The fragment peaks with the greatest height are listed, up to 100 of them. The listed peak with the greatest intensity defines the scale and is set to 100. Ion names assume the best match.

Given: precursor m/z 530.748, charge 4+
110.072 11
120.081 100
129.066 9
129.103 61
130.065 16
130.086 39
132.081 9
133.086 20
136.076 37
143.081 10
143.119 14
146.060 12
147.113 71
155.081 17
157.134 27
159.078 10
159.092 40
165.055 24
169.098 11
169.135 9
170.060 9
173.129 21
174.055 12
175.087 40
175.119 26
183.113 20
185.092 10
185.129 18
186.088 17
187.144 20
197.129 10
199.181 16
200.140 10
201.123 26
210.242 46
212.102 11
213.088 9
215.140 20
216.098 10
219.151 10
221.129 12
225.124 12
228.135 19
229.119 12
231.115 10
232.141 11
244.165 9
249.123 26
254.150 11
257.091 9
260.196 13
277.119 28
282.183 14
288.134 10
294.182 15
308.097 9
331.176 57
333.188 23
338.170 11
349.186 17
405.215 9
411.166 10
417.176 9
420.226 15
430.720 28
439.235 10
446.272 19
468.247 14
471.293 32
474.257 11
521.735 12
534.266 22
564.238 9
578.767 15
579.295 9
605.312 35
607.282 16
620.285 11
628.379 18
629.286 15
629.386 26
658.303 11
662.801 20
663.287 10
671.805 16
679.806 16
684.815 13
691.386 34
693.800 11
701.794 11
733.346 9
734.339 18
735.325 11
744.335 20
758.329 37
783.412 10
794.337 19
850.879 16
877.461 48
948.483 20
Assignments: no ion series assigned
Candidates: unidentified

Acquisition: organism=Homo sapiens. Peptides were produced with trypsin as the protease. Instrument: LTQ Orbitrap (fragmentation by HCD).